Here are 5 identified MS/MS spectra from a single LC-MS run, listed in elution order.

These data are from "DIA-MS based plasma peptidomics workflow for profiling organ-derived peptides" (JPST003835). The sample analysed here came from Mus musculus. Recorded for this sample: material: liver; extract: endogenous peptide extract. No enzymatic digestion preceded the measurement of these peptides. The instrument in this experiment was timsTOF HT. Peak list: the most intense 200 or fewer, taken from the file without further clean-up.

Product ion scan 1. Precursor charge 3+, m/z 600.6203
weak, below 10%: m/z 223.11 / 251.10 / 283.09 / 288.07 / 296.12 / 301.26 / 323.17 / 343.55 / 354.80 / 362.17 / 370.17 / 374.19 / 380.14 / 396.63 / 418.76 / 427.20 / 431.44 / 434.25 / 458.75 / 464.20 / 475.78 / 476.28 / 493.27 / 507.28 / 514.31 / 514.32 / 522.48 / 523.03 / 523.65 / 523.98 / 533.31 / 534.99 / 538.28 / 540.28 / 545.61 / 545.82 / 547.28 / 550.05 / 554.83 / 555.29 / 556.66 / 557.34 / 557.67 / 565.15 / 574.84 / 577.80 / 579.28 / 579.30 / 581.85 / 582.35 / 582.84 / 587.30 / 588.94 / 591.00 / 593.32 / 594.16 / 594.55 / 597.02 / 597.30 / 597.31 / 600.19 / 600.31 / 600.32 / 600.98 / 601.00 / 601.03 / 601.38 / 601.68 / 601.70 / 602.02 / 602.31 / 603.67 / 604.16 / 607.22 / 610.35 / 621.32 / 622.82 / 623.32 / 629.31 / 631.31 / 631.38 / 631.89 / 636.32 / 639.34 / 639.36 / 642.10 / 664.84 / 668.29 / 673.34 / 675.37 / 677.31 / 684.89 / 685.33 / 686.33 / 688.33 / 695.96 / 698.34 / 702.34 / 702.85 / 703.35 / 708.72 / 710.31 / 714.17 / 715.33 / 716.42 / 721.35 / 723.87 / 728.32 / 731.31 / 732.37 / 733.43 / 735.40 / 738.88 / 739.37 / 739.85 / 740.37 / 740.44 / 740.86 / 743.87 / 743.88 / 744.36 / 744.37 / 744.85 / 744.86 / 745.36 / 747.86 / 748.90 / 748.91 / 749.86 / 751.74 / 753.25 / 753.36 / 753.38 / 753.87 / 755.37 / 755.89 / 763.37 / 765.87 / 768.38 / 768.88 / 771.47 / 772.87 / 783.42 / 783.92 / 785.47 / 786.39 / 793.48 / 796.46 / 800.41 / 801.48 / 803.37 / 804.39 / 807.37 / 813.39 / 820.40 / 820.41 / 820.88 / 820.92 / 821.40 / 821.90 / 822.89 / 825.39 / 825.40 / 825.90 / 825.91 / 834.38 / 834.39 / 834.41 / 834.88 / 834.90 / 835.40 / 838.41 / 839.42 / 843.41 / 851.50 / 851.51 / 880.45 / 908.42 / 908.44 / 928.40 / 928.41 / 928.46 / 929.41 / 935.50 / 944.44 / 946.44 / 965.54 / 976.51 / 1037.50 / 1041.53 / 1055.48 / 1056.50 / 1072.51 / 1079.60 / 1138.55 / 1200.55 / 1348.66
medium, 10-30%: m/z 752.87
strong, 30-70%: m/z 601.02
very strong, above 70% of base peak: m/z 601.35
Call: SYAKFSATPRYMTYN
Estimated probability: 0.99
Alternative assignments: none found
Calculated mass: 1798.8349 Da; Protein match: 26S proteasome regulatory subunit 7 (Psmc2, P46471); Measured neutral mass: 1798.839 Da
Fragment assignments: 223.11 (a2), 251.10 (b2), 296.12 (y2), 380.14 (y3-NH3), 464.20 (y7-NH3++), 555.29 (b10++), 579.30 (b5-H2O), 597.31 (b5), 702.34 (b12++), 702.85 (b12++ isotope), 703.35 (b12++ 2nd isotope), 739.85 (y12++), 743.87 (b13-H2O++), 744.36 (b13-NH3++), 744.37 (b13-H2O++ isotope), 744.86 (b13-NH3++ isotope), 745.36 (b13-NH3++ 2nd isotope), 752.87 (b13++), 753.38 (b13++ isotope), 753.87 (b13++ 2nd isotope), 755.37 (b7), 825.40 (b14-H2O++), 825.90 (b14-NH3++), 834.39 (b14++), 838.41 (b8-H2O), 839.42 (b8-H2O isotope), 944.44 (y7)

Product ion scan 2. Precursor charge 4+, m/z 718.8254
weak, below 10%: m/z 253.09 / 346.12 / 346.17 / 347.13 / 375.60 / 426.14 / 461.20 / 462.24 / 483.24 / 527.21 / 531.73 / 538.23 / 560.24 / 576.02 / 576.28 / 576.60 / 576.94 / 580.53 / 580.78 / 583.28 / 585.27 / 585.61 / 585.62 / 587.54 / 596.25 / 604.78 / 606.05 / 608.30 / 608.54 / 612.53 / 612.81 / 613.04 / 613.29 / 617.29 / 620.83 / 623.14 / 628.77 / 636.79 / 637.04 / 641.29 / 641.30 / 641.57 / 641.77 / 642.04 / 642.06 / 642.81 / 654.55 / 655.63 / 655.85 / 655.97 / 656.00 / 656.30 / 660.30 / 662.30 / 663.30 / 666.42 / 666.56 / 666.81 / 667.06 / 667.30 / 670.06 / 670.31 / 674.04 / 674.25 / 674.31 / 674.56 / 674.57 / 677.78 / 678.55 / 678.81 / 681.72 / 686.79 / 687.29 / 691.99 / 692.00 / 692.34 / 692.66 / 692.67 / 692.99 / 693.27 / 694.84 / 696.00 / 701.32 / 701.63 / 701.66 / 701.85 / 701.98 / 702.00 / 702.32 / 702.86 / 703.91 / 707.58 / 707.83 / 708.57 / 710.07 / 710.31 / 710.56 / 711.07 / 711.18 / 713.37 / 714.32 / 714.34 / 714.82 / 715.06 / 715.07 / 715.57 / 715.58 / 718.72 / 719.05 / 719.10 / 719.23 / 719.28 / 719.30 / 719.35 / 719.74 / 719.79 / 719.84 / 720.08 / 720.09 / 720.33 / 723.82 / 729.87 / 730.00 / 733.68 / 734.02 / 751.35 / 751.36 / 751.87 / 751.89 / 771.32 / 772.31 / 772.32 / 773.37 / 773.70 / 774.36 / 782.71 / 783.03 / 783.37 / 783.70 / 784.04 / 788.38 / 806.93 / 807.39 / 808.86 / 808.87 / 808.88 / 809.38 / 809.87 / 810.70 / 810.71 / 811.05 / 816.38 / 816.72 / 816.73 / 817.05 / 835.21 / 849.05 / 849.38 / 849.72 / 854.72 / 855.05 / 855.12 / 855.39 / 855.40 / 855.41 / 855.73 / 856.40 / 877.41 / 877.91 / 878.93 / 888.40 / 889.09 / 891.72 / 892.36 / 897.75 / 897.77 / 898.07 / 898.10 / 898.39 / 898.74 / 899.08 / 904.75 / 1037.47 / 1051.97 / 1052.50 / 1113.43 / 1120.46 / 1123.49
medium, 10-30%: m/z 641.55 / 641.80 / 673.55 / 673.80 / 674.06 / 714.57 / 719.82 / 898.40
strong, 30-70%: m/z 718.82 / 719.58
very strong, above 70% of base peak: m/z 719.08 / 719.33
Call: RNLRYNTASYFDDHPNHPFTDEY
Estimated probability: 0.90
Alternative assignments: none found
Calculated mass: 2871.2637 Da; Protein match: 3-alpha-hydroxysteroid dehydrogenase type 1 (Akr1c14, Q91WT7); Measured neutral mass: 2871.272 Da
Fragment assignments: 527.21 (y4), 560.24 (y9++), 585.27 (b14+++), 585.61 (b14+++ isotope), 628.77 (y10++), 655.63 (b16+++), 655.97 (b16+++ isotope), 656.30 (b16+++ 2nd isotope), 677.78 (y11-NH3++), 701.32 (b17+++), 701.66 (b17+++ isotope), 702.00 (b17+++ 2nd isotope), 714.32 (prec-H2O++++), 714.57 (prec-NH3++++), 714.82 (prec-NH3++++ isotope), 715.07 (prec-NH3++++ 2nd isotope), 718.82 (prec++++), 719.08 (prec++++ isotope), 733.68 (b18+++), 734.02 (b18+++ isotope), 751.35 (b12++), 771.32 (y6), 772.32 (y6 isotope), 782.71 (b19+++), 808.87 (b13++), 809.38 (b13++ isotope), 816.38 (b20+++), 816.72 (b20+++ isotope), 817.05 (b20+++ 2nd isotope), 854.72 (b21+++), 855.05 (b21+++ isotope), 855.39 (b21+++ 2nd isotope), 855.73 (b21+++ 3rd isotope), 877.41 (b14++), 877.91 (b14++ isotope), 897.75 (b22+++), 898.07 (b22+++ isotope), 898.40 (b22+++ 2nd isotope), 898.74 (b22+++ 3rd isotope)

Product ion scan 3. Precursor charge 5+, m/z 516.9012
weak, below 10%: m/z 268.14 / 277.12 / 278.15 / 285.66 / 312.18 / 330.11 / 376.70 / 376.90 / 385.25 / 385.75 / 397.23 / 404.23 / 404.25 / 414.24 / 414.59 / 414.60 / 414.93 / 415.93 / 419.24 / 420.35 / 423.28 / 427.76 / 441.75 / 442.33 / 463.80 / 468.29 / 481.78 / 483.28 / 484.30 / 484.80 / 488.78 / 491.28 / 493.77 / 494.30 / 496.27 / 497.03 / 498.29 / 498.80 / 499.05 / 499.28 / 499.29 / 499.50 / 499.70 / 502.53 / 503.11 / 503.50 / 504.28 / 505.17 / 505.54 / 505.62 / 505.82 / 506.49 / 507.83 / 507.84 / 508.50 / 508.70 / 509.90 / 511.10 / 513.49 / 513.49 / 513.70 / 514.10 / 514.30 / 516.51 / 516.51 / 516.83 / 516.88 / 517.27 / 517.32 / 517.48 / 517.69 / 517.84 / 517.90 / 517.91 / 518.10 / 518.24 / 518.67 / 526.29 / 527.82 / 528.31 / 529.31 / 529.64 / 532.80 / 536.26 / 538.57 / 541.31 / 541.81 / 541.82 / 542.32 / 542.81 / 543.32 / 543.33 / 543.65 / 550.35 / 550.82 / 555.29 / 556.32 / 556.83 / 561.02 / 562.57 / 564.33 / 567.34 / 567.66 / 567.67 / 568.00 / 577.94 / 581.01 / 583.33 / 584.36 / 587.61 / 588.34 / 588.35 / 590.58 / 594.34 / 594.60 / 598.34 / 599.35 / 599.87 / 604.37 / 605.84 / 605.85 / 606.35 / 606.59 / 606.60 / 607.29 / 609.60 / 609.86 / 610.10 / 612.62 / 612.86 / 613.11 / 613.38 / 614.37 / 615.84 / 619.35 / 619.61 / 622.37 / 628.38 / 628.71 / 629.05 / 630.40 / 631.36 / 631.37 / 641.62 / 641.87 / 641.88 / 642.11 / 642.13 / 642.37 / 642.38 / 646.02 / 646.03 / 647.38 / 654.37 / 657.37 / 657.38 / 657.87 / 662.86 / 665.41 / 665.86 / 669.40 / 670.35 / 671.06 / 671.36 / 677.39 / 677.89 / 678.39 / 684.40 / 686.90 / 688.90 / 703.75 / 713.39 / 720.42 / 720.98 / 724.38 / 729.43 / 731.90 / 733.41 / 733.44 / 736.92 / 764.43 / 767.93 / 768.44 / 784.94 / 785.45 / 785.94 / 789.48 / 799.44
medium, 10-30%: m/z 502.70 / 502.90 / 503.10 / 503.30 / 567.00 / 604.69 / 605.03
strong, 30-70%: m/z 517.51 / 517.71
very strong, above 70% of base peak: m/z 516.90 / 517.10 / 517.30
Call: GARREQALLSQELWRRLLGRTA
Estimated probability: 0.99
Alternative assignments: none found
Calculated mass: 2579.4521 Da; Protein match: Hydroxyproline dehydrogenase (Prodh2, Q8VCZ9); Measured neutral mass: 2579.470 Da
Fragment assignments: 268.14 (b3-NH3), 285.66 (b5++), 376.70 (b7-NH3++), 376.90 (y9+++), 385.25 (y7-NH3++), 404.23 (y4), 414.60 (y10+++), 441.75 (b8++), 498.29 (b9++), 498.80 (b9++ isotope), 499.29 (internal WRR), 513.49 (prec-NH3^5), 513.70 (prec-NH3^5 isotope), 516.90 (prec^5), 517.10 (prec^5 isotope), 517.30 (prec^5 2nd isotope), 517.51 (prec^5 3rd isotope), 529.31 (y13+++), 529.64 (y13+++ isotope), 532.80 (b10-H2O++), 541.81 (b10++), 556.32 (y9-NH3++), 567.00 (y14+++), 567.34 (y14+++ isotope), 567.67 (y14+++ 2nd isotope), 568.00 (y14+++ 3rd isotope), 604.69 (y15+++), 605.03 (y15+++ isotope), 605.84 (b11++), 613.38 (y6-NH3), 628.38 (y16+++), 628.71 (y16+++ isotope), 629.05 (y16+++ 2nd isotope), 630.40 (y6), 670.35 (b12++), 671.06 (y17+++), 677.39 (y11-NH3++), 784.94 (y13-NH3++), 785.45 (y13-NH3++ isotope)

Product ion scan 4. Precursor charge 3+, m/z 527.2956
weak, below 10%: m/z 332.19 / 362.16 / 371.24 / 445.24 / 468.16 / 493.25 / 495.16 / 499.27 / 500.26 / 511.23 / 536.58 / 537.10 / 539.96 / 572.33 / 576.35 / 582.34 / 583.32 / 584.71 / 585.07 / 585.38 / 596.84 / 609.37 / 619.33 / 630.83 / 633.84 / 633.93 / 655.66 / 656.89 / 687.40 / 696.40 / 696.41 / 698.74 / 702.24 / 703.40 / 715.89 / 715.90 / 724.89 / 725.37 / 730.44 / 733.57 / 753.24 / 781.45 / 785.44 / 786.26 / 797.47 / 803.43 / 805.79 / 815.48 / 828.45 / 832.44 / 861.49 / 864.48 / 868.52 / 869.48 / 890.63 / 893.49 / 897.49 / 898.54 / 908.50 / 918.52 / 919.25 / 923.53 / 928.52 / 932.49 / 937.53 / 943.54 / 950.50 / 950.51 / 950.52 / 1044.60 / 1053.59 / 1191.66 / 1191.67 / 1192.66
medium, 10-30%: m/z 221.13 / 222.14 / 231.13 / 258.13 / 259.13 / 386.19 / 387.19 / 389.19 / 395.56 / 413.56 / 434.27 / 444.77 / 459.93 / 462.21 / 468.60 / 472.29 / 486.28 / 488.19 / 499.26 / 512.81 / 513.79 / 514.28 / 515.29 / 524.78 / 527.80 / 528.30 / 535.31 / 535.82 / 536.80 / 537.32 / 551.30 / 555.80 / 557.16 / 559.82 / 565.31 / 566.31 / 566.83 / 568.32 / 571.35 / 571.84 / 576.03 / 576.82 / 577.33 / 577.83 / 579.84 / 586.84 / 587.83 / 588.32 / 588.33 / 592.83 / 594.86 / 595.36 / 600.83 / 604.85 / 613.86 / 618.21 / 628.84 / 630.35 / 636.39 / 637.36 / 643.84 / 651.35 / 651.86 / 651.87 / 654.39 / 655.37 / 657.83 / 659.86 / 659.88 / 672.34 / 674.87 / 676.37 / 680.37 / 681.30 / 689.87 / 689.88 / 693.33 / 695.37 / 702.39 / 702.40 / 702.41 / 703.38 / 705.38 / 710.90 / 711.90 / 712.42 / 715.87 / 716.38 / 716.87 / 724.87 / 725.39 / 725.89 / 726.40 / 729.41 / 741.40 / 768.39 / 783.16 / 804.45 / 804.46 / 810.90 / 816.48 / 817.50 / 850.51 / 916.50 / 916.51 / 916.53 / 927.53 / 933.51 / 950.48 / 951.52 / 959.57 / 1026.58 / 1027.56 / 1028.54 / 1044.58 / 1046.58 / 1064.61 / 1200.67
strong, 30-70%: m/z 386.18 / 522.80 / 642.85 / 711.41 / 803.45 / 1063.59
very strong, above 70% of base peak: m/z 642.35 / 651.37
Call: AWQIGKKGTVMTFL
Estimated probability: 0.98
Alternative assignments: none found
Calculated mass: 1578.8592 Da; Protein match: D-dopachrome decarboxylase (Ddt, O35215); Measured neutral mass: 1578.865 Da
Fragment assignments: 258.13 (b2), 386.19 (b3), 493.25 (y4-H2O), 499.26 (b4), 500.26 (b4 isotope), 512.81 (y9++), 535.31 (b10++), 600.83 (b11++), 642.35 (b12-H2O++), 642.85 (b12-H2O++ isotope), 651.35 (b12++), 715.87 (b13-H2O++), 716.38 (b13-NH3++), 716.87 (b13-NH3++ isotope), 724.89 (b13++), 768.39 (y7), 1063.59 (y10-H2O), 1200.67 (b11)

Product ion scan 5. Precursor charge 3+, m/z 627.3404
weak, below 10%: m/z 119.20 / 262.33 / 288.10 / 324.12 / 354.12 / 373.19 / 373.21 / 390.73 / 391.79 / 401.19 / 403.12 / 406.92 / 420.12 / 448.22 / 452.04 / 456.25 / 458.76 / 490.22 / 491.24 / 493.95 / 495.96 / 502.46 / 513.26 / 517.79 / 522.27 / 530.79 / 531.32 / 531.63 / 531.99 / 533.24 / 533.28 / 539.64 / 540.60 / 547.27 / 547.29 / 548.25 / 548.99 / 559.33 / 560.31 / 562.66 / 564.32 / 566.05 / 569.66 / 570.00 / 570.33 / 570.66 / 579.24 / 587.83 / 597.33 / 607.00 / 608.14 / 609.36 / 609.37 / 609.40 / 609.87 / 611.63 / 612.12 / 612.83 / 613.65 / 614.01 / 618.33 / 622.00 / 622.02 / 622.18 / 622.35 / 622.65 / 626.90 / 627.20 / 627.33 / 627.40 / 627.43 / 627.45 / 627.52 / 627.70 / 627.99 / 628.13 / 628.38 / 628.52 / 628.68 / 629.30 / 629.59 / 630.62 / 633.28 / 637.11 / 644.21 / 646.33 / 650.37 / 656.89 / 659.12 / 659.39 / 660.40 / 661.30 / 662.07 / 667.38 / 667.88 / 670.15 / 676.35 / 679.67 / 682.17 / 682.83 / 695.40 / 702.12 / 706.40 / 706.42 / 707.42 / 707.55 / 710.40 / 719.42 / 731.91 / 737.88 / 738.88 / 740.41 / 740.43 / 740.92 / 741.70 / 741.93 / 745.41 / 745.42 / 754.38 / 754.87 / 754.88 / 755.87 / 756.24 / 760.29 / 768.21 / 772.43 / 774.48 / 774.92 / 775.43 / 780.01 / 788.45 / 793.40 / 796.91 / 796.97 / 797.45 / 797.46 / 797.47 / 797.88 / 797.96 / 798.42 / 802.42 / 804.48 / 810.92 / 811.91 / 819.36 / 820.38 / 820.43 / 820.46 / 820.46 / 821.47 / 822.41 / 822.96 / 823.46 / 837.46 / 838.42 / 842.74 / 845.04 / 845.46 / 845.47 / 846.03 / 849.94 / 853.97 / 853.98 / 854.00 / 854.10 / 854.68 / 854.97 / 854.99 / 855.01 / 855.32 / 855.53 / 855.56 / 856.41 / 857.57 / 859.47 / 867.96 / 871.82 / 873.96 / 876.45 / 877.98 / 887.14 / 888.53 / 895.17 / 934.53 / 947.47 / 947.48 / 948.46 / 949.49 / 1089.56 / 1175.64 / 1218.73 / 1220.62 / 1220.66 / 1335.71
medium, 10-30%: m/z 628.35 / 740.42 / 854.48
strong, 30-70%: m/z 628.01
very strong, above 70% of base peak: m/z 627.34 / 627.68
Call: (+42.01)-MNIFDRKINFDALLK
Estimated probability: 0.99
Alternative assignments: none found
Calculated mass: 1879.0026 Da; Protein match: Bax inhibitor 1 (Tmbim6, Q9D2C7); Measured neutral mass: 1878.999 Da
Fragment assignments: 288.10 (b2), 373.19 (a3), 401.19 (b3), 493.95 (y12+++), 522.27 (b8-NH3++), 530.79 (b8++), 531.32 (y9++), 609.37 (y10++), 627.34 (prec+++), 706.42 (y6), 731.91 (y12-NH3++), 740.42 (y12++), 740.92 (y12++ isotope), 754.38 (b12++), 754.88 (b12++ isotope), 796.97 (y13++), 797.47 (y13++ isotope), 810.92 (b13++), 820.46 (y7), 821.47 (y7 isotope), 845.47 (y14-NH3++), 853.98 (y14++), 947.48 (b7)